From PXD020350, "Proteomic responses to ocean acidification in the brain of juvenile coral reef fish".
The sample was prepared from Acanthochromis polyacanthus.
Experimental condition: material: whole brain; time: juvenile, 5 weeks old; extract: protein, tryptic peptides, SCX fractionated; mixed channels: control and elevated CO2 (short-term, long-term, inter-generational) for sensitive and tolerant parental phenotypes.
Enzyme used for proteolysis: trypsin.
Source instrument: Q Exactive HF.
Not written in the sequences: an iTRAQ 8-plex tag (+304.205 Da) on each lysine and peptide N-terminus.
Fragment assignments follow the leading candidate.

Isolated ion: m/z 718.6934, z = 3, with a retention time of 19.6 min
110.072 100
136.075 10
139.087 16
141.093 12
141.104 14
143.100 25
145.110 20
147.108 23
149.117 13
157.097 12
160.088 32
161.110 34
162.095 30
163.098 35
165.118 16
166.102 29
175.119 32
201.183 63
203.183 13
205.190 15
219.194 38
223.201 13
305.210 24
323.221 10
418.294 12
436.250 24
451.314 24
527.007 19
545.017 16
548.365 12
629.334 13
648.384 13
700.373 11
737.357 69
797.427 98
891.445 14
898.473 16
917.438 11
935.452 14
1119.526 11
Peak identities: y1 +R 175.12; y7 629.33; y8 +A 700.37; y9 +P 797.43; y10 +T 898.47; b1 +M 436.25; b3 +WD 737.36; b5 +PT 935.45; b7 +PS 1119.53; b5-18 917.44; Imm-H 110.07; tag ion 305.21
Hits:
#1 MWDPTPSHTPAGAATPGR (prob. 99%)
Precursor error: -2.2 ppm
Matched intensity: 42%
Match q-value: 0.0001
Measured neutral mass: 2153.058 Da
Order taken from the database: W2-D3, P4-T5, P6-S7, G12-G17